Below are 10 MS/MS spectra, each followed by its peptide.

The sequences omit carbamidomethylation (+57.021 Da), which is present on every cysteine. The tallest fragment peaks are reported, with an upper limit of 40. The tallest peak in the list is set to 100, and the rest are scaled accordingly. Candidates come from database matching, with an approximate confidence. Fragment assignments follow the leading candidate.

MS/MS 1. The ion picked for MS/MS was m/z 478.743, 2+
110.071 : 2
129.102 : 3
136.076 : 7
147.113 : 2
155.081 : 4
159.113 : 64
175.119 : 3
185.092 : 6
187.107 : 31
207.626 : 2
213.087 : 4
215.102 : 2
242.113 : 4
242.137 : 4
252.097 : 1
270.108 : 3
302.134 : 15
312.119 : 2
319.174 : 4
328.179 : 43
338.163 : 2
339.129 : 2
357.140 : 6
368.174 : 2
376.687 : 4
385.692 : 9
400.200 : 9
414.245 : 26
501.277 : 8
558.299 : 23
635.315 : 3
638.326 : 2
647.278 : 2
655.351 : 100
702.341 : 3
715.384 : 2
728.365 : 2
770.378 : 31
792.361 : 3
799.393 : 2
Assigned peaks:
  175.12 y1
  414.25 y4
  501.28 y5
  558.30 y6
  655.35 y7
  328.18 y7(2+)
  770.38 y8
  385.69 y8(2+)
  187.11 b2
  302.13 b3
  242.14 y5-H2O(2+)
  638.33 y7-NH3
  319.17 y7-H2O(2+)
  376.69 y8-H2O(2+)
  159.11 a2
  155.08 internal PG
  185.09 internal SP
  213.09 internal DP
  215.10 internal VD
  242.11 internal PGS
  270.11 internal DPG
  357.14 internal DPGS
Peptide call: SVDPGSPAAR - 0.99
Theoretical neutral mass: 955.4723 Da

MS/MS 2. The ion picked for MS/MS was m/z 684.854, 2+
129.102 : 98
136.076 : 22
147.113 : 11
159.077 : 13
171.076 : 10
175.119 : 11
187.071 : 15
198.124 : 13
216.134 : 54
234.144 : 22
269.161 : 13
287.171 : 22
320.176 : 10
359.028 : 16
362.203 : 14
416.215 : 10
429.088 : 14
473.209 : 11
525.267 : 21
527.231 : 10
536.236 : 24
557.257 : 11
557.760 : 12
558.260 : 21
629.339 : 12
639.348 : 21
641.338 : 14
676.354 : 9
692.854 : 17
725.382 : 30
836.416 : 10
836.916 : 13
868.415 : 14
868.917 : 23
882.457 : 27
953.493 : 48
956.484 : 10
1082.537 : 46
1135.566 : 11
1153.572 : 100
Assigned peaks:
  147.11 y1
  882.46 y7
  953.49 y8
  1082.54 y9
  1153.57 y10
  641.34 y11(2+)
  216.13 b2
  287.17 b3
  416.22 b4
  129.10 y1-H2O
  1135.57 y10-H2O
  198.12 b2-H2O
  269.16 b3-H2O
  136.08 imm Y
Peptide call: SKAEAETLYQTK - 0.99
Theoretical neutral mass: 1367.6933 Da

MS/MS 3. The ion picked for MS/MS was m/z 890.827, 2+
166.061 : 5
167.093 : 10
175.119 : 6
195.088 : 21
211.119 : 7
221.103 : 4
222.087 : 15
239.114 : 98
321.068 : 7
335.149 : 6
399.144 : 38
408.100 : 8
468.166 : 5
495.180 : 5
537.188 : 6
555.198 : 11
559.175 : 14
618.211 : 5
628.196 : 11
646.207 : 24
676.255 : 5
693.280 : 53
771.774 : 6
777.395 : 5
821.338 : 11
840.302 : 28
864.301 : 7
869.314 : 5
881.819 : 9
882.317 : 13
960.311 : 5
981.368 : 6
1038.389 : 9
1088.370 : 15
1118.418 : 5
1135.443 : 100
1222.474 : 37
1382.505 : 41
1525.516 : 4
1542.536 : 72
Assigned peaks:
  175.12 y1
  335.15 y2
  495.18 y3
  693.28 y5
  821.34 y6
  981.37 y7
  1038.39 y8
  1135.44 y9
  1222.47 y10
  1382.51 y11
  1542.54 y12
  771.77 y12(2+)
  840.30 y13(2+)
  239.11 b2
  399.14 b3
  559.18 b4
  646.21 b5
  960.31 b8
  1088.37 b9
  676.26 y5-NH3
  1118.42 y9-NH3
  1525.52 y12-NH3
  221.10 b2-H2O
  628.20 b5-H2O
  211.12 a2
  618.21 a5
  881.82 prec-H2O(2+)
  882.32 prec-NH3(2+)
  321.07 internal CC
  408.10 internal CCS
Peptide call: THCCSPGCQPTCCR - 0.99
Theoretical neutral mass: 1779.6368 Da

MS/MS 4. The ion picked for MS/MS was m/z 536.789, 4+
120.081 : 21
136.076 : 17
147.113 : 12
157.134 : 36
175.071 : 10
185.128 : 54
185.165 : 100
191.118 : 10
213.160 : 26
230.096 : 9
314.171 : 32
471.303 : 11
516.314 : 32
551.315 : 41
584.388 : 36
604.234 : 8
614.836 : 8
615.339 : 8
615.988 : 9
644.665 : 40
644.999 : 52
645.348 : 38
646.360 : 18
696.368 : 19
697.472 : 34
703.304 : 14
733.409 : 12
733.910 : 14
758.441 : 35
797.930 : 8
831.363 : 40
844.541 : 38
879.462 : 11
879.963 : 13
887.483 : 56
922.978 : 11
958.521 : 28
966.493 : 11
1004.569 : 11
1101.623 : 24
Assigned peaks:
  147.11 y1
  471.30 y4
  584.39 y5
  697.47 y6
  844.54 y7
  1004.57 y8
  1101.62 y9
  551.32 y9(2+)
  615.34 y10(2+)
  733.41 y12(2+)
  797.93 y13(2+)
  879.46 y14(2+)
  922.98 y15(2+)
  966.49 y16(2+)
  644.67 y16(3+)
  213.16 b2
  185.17 a2
  175.07 internal SS
  120.08 imm F
  136.08 imm Y
  645.00 y16(3+)+i
  733.91 y12(2+)+i
  879.96 y14(2+)+i
Peptide call: VISSYEHVQPCFIIRPAK - 0.99
Theoretical neutral mass: 2143.1248 Da

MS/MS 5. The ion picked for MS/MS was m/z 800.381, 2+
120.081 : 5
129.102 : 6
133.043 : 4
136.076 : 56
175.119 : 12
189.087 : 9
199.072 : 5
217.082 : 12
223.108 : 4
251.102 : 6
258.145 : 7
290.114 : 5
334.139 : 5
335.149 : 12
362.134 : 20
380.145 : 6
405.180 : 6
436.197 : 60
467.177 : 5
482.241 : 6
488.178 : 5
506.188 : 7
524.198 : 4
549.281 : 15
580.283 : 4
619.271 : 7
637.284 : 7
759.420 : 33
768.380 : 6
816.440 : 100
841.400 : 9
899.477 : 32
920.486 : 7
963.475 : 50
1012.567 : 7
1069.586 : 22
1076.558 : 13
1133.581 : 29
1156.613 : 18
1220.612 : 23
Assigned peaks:
  175.12 y1
  335.15 y2
  436.20 y3
  549.28 y4
  759.42 y6
  816.44 y7
  963.48 y8
  482.24 y8(2+)
  1076.56 y9
  1133.58 y10
  1220.61 y11
  217.08 b2
  380.15 b3
  467.18 b4
  524.20 b5
  637.28 b6
  899.48 y8-CH4SO
  1012.57 y9-CH4SO
  1069.59 y10-CH4SO
  1156.61 y11-CH4SO
  199.07 b2-H2O
  362.13 b3-H2O
  506.19 b5-H2O
  619.27 b6-H2O
  189.09 a2
  768.38 prec-CH4SO(2+)
  223.11 internal YS-CO
  251.10 internal YS
  258.15 internal SGL
  405.18 internal SGLM[Oxidation]
  133.04 imm C(cam)
  136.08 imm Y
Peptide call: DTYSGLM[Oxidation]GPLITCR - 0.99
Theoretical neutral mass: 1598.7433 Da

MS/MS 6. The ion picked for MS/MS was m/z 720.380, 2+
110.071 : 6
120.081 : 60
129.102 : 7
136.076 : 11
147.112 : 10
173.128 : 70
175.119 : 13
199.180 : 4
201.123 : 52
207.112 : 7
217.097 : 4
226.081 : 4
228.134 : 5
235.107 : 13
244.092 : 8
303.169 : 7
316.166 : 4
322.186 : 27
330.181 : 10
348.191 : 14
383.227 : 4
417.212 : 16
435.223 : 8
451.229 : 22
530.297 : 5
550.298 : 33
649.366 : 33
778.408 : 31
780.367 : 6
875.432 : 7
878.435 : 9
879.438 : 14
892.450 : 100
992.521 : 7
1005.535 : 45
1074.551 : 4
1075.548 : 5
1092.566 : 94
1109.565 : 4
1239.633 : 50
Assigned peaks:
  175.12 y1
  322.19 y2
  451.23 y3
  550.30 y4
  649.37 y5
  778.41 y6
  892.45 y7
  1005.54 y8
  1092.57 y9
  1239.63 y10
  201.12 b2
  348.19 b3
  435.22 b4
  875.43 y7-NH3
  1074.55 y9-H2O
  1075.55 y9-NH3
  330.18 b3-H2O
  417.21 b4-H2O
  530.30 b5-H2O
  173.13 a2
  207.11 internal FS-CO
  217.10 internal FS-H2O
  226.08 internal NE-H2O
  228.13 internal LN
  235.11 internal FS
  244.09 internal NE
  120.08 imm F
Peptide call: SLFSLNEVVEFR - 0.99
Theoretical neutral mass: 1438.7456 Da

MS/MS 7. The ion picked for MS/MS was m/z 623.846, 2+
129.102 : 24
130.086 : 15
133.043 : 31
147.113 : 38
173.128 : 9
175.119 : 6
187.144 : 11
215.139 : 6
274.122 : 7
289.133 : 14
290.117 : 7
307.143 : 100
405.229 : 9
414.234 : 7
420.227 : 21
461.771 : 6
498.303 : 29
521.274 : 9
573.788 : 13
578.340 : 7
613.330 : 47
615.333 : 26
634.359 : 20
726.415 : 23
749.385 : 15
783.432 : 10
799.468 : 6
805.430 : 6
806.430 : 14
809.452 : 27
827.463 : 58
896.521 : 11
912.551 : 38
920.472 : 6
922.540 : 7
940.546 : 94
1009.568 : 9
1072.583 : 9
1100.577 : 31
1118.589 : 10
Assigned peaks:
  147.11 y1
  307.14 y2
  420.23 y3
  521.27 y4
  634.36 y5
  749.39 y6
  498.30 b4
  613.33 b5
  726.42 b6
  827.46 b7
  414.23 b7(2+)
  940.55 b8
  1100.58 b9
  129.10 y1-H2O
  130.09 y1-NH3
  289.13 y2-H2O
  290.12 y2-NH3
  809.45 b7-H2O
  405.23 b7-H2O(2+)
  922.54 b8-H2O
  461.77 b8-H2O(2+)
  799.47 a7
  912.55 a8
  1072.58 a9
  615.33 prec-NH3(2+)
  187.14 internal LT-CO
  215.14 internal LT
  274.12 internal LC
  133.04 imm C(cam)
Peptide call: RILDDLTLCK - 0.99
Theoretical neutral mass: 1245.6751 Da

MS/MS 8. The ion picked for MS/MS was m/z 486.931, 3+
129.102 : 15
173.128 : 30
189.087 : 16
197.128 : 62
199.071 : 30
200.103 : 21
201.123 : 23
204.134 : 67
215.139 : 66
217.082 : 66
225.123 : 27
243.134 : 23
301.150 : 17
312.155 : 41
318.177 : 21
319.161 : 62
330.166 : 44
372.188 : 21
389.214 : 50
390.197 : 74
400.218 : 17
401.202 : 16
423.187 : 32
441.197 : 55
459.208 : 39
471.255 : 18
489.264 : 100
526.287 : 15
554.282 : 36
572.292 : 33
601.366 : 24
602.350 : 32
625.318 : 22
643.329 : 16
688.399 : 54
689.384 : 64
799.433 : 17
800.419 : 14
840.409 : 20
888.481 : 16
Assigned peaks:
  204.13 y2
  318.18 y3
  389.21 y4
  601.37 y6
  688.40 y7
  243.13 b2
  330.17 b3
  459.21 b4
  572.29 b5
  643.33 b6
  129.10 y1-H2O
  301.15 y3-NH3
  372.19 y4-NH3
  471.26 y5-NH3
  799.43 y8-NH3
  400.22 y8-NH3(2+)
  225.12 b2-H2O
  312.16 b3-H2O
  441.20 b4-H2O
  554.28 b5-H2O
  625.32 b6-H2O
  840.41 b8-H2O
  215.14 a2
  173.13 internal LS-CO
  189.09 internal SE-CO
  199.07 internal SE-H2O
  200.10 internal AQ
  201.12 internal LS
  217.08 internal SE
  401.20 internal SEIA
Peptide call: ELSEIAQSIVANGK - 0.99
Theoretical neutral mass: 1457.7726 Da

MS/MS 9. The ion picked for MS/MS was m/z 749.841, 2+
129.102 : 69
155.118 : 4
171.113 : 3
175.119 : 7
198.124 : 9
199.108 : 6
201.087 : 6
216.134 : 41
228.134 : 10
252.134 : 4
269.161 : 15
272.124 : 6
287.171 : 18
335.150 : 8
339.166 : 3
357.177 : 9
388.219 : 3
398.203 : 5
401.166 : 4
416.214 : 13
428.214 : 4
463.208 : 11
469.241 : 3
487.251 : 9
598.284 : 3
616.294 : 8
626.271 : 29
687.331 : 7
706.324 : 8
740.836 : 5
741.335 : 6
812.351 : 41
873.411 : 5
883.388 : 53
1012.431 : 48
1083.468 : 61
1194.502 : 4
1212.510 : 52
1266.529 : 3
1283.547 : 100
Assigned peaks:
  175.12 y1
  335.15 y2
  463.21 y3
  626.27 y4
  812.35 y5
  883.39 y6
  1012.43 y7
  1083.47 y8
  1212.51 y9
  1283.55 y10
  706.32 y11(2+)
  216.13 b2
  287.17 b3
  416.21 b4
  487.25 b5
  616.29 b6
  687.33 b7
  873.41 b8
  1194.50 y9-H2O
  1266.53 y10-NH3
  198.12 b2-H2O
  199.11 b2-NH3
  269.16 b3-H2O
  398.20 b4-H2O
  469.24 b5-H2O
  598.28 b6-H2O
  388.22 a4
  740.84 prec-H2O(2+)
  741.34 prec-NH3(2+)
  201.09 internal AE
  272.12 internal AEA
  401.17 internal AEAE
Peptide call: SKAEAEAWYQCR - 0.99
Theoretical neutral mass: 1497.6671 Da

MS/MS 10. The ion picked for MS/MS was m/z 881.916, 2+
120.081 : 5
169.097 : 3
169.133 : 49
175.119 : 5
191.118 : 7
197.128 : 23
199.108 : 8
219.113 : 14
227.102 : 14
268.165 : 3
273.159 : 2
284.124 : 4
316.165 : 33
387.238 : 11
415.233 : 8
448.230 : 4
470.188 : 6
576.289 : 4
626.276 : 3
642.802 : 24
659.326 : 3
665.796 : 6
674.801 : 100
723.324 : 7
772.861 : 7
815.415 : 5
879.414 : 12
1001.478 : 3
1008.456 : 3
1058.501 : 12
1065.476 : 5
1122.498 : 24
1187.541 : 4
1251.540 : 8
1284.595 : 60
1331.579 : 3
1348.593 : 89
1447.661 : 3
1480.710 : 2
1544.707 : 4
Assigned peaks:
  175.12 y1
  448.23 y3
  576.29 y4
  723.32 y5
  879.41 y7
  1008.46 y8
  1065.48 y9
  1122.50 y10
  1251.54 y11
  626.28 y11(2+)
  1348.59 y12
  674.80 y12(2+)
  1447.66 y13
  1544.71 y14
  772.86 y14(2+)
  219.11 b2
  316.17 b3
  415.23 b4
  1187.54 b12
  659.33 y5-CH4SO
  815.42 y7-CH4SO
  1001.48 y9-CH4SO
  1058.50 y10-CH4SO
  1284.60 y12-CH4SO
  1331.58 y12-NH3
  642.80 y12-CH4SO(2+)
  665.80 y12-H2O(2+)
  1480.71 y14-CH4SO
  191.12 a2
  387.24 a4
  169.10 internal AP
  169.13 internal PV-CO
  197.13 internal PV
  199.11 internal PE-CO
  227.10 internal PE
  268.17 internal APV
  284.12 internal PEG
  470.19 internal PEGGE
  120.08 imm F
Peptide call: FAPVPEGGEGVM[Oxidation]QSWR - 0.99
Theoretical neutral mass: 1761.8145 Da

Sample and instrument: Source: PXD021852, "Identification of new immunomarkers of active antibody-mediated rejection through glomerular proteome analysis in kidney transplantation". The biological material was derived from Homo sapiens. Enzymatic digestion was performed using trypsin. Tandem mass spectra were obtained on Orbitrap Fusion Lumos.